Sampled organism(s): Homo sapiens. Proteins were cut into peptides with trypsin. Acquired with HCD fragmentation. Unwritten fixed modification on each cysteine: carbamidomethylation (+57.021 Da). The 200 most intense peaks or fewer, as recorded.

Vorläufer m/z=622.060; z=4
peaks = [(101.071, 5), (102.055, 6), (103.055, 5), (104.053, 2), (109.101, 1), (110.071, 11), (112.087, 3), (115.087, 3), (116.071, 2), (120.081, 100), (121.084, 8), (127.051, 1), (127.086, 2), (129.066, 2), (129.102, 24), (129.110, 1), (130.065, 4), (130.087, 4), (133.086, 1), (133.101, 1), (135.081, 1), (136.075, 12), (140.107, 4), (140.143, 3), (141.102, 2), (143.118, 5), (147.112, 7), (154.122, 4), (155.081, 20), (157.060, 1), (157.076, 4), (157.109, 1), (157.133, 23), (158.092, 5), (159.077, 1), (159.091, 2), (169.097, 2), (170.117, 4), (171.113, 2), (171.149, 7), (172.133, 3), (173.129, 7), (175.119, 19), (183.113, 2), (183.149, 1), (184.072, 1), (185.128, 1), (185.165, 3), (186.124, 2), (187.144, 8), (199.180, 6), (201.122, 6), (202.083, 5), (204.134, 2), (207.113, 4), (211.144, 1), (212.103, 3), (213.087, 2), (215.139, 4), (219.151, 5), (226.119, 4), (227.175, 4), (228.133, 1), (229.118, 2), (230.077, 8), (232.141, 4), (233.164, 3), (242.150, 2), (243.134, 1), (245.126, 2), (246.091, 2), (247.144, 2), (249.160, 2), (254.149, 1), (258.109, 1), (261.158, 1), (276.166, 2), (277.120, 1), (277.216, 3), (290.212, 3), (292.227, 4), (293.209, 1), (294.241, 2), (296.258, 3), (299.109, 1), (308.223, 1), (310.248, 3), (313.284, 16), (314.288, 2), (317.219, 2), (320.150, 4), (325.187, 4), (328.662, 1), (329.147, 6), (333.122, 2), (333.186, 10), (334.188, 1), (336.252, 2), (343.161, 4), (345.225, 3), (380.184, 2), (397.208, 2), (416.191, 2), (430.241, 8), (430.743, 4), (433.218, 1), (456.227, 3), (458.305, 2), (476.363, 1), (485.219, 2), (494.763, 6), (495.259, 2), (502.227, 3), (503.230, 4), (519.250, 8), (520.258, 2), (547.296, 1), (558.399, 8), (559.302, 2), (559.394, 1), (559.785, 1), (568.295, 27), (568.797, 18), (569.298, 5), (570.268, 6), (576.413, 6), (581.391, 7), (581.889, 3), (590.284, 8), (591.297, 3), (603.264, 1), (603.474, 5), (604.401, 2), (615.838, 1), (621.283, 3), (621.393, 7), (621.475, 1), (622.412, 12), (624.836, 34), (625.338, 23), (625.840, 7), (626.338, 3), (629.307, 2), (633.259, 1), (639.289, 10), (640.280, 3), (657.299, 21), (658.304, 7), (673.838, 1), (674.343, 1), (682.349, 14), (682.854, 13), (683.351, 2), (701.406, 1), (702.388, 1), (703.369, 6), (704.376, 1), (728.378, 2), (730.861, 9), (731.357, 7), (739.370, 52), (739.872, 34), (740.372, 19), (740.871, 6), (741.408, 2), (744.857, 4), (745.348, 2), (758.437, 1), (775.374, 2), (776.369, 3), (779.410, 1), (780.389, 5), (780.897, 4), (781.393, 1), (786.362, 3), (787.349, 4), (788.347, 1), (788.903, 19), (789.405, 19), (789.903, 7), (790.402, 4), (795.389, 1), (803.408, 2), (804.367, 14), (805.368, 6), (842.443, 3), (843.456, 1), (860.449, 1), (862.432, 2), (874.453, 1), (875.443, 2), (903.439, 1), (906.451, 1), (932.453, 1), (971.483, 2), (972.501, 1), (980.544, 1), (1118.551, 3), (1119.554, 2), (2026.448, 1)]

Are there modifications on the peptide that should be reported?
Yes. To report: carbamylation on the N-terminus.

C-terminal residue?
R = arginine.

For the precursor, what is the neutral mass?
It is 2484.211 Da, since (m/z − 1.00728) × 4 gives that value.

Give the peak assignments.
175.119 (y1 +R), 333.186 (y3 +AS), 519.250 (y5 +GE), 590.284 (y6 +A), 703.369 (y7 +I), 430.241 (y8^2 +R), 494.763 (y9^2 +E), 568.295 (y10^2 +F), 624.836 (y11^2 +I), 682.349 (y12^2 +D), 739.370 (y13^2 +N), 728.378 (y19^3), 246.091 (b2 +[Carbamyl]-AM), 416.191 (b4 +GI), 157.109 (y1-H2O), 158.092 (y1-NH3), 245.126 (y2-NH3), 502.227 (y5-NH3), 842.443 (y8-NH3), 971.483 (y9-NH3), 1118.551 (y10-NH3), 559.785 (y10-NH3^2), 615.838 (y11-H2O^2), 673.838 (y12-NH3^2), 730.861 (y13-NH3^2), 860.449 (y15-H2O^2), 101.071 (internal AG-CO), 129.066 (internal AG), 143.118 (internal GI-CO), 157.133 (internal IA-CO), 159.077 (internal AS), 171.113 (internal GI), 184.072 (internal NS-H2O), 185.128 (internal IA), 201.122 (internal DI-CO), 202.083 (internal NS), 228.133 (internal LN), 229.118 (internal DI), 230.077 (internal ND), 233.164 (internal FL-CO), 242.150 (internal IAG), 258.109 (internal AGE), 261.158 (internal FL), 329.147 (internal AGEA), 333.122 (internal MNS), 343.161 (internal LND), 433.218 (internal FER), 102.055 (immonium E), 104.053 (immonium M), 112.087 (immonium R-NH3), 120.081 (immonium F), 121.084 (immonium F isotope), 334.188 (y3 isotope), 430.743 (y8^2 isotope), 520.258 (y5 isotope), 568.797 (y10^2 isotope), 569.298 (y10^2 2nd isotope), 625.338 (y11^2 isotope), 625.840 (y11^2 2nd isotope), 626.338 (y11^2 3rd isotope), 674.343 (y12-NH3^2 isotope), 682.854 (y12^2 isotope), 683.351 (y12^2 2nd isotope), 704.376 (y7 isotope), 731.357 (y13-NH3^2 isotope), 739.872 (y13^2 isotope), 740.372 (y13^2 2nd isotope), 740.871 (y13^2 3rd isotope), 1119.554 (y10-NH3 isotope)

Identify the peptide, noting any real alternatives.
1. [Carbamyl]-AMGIMNSFLNDIFERIAGEASR - very likely, 90%

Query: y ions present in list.
y1, y3, y5, y6, y7, y8, y9, y10, y11, y12, y13 and y19.